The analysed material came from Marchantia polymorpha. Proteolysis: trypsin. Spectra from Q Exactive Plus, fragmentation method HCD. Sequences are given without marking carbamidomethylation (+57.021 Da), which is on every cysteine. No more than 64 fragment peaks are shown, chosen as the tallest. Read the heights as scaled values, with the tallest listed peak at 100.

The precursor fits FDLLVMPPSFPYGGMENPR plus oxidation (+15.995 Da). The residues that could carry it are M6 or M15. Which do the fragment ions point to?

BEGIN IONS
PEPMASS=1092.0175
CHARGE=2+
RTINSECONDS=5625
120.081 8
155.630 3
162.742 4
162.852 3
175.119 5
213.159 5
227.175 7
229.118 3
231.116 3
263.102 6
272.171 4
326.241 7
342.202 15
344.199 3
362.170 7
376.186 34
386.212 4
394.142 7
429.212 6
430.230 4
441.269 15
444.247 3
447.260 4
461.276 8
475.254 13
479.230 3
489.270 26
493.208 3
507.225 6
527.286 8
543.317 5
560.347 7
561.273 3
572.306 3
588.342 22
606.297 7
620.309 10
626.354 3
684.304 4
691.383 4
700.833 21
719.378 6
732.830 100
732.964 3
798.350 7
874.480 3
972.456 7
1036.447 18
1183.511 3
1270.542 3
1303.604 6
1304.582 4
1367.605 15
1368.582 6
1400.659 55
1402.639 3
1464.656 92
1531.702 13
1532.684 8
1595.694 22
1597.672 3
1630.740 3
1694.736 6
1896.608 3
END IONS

It is on M15, making the peptide FDLLVMPPSFPYGGM(ox)ENPR. Judged by y13++ at 732.830, y9 at 1036.447 and y13 at 1464.656, the fit is to M15 and not to M6.

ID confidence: 0.99
Peaks accounted for: 732.830 = y13++, 1464.656 = y13, 1400.659 = y13-CH4SO, 376.186 = b3, 489.270 = b4, 588.342 = b5, 1595.694 = y14, 700.833 = y13-CH4SO++, 1036.447 = y9, 342.202 = int DLL, 1367.605 = y12, 441.269 = int DLLV, 1531.702 = y14-CH4SO, 120.081 = Imm-F, 461.276 = a4, 972.456 = y9-CH4SO, 227.175 = int LL, 326.241 = int LLV, 798.350 = y14++, 429.212 = int PPSF, 719.378 = b6, 1303.604 = y12-CH4SO, 263.102 = b2, 213.159 = int LV, 175.119 = y1, 272.171 = y2, 684.304 = y12++, 691.383 = a6, 386.212 = y3, 344.199 = int LVM, 1183.511 = y10, 231.116 = int VM, 1270.542 = y11, 229.118 = int DL